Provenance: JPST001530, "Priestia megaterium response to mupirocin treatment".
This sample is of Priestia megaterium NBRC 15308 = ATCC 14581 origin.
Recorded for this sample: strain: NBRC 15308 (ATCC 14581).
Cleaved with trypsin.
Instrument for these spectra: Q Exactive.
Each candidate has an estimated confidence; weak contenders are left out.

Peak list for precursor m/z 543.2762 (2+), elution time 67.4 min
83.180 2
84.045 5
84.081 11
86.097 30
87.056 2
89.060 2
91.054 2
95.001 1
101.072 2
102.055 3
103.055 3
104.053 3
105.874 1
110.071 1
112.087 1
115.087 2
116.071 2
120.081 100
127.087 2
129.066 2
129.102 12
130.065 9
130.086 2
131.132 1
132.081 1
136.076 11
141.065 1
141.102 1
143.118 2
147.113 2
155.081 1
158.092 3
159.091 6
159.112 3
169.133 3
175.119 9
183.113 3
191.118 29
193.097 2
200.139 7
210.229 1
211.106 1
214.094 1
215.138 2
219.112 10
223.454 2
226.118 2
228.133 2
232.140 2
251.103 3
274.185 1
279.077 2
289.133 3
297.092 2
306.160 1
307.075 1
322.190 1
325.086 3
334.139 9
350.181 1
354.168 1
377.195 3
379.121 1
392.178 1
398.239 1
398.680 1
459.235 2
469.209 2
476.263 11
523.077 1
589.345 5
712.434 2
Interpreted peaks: 175.119 [y(1)] | 306.160 [y(2)] | 377.195 [y(3)] | 476.263 [y(4)] | 589.345 [y(5)] | 219.112 [b(2)] | 334.139 [b(3)] | 158.092 [y(1)-NH3] | 289.133 [y(2)-NH3] | 459.235 [y(4)-NH3] | 191.118 [a(2)] | 392.178 [int DYI] | 86.097 [immonium L/I] | 104.053 [immonium M] | 112.087 [immonium R-NH3] | 120.081 [immonium F] | 136.076 [immonium Y]
What it could be:
* FADYIVAMR, 0.99
Modifications: none
Calculated mass: 1084.5376 Da
Precursor error: +0.3 ppm
Source protein: ABC transporter family protein (BG04_5948, A0A0B6AGG2)
Protein's organism: Priestia megaterium
Precursor neutral mass: 1084.538 Da
Residues the ladder does not order: F1-A2